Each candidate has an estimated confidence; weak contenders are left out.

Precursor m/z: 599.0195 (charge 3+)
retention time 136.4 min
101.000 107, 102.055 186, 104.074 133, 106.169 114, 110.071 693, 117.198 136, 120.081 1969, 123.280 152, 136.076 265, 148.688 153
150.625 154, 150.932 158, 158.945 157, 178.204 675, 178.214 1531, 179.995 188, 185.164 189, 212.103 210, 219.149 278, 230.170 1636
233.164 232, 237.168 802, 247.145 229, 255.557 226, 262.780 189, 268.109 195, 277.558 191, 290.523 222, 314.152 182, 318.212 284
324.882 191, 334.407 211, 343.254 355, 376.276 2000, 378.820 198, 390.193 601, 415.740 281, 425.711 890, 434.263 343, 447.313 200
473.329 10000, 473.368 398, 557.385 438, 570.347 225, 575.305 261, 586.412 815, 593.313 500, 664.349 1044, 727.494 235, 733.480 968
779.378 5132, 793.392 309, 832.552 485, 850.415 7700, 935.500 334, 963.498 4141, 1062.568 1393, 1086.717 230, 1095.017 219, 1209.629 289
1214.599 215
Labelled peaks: 376.28 -> y1; 473.33 -> y2; 237.17 -> y2++; 586.41 -> y3; 733.48 -> y4; 832.55 -> y5; 434.26 -> b2; 664.35 -> b4; 779.38 -> b5; 850.42 -> b6; 963.50 -> b7; 1062.57 -> b8; 1209.63 -> b9; 935.50 -> a7; 219.15 -> internal-VF-CO; 247.15 -> internal-VF; 102.06 -> Imm-E; 120.08 -> Imm-F; 230.17 -> intact tag
Possible identities: {"[+229.1629]-GFTEDAIVFLPK[+229.1629]": "99%"}
Calculated mass: 1794.0333 Da
Intensity explained: 76%
Bonds covered: 9 of 11
Observed mass: 1794.037 Da

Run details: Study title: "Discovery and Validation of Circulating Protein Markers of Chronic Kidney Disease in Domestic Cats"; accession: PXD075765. The sample was sourced from Felis catus. The protein sample was treated with trypsin for digestion. Recorded on Orbitrap Fusion Lumos.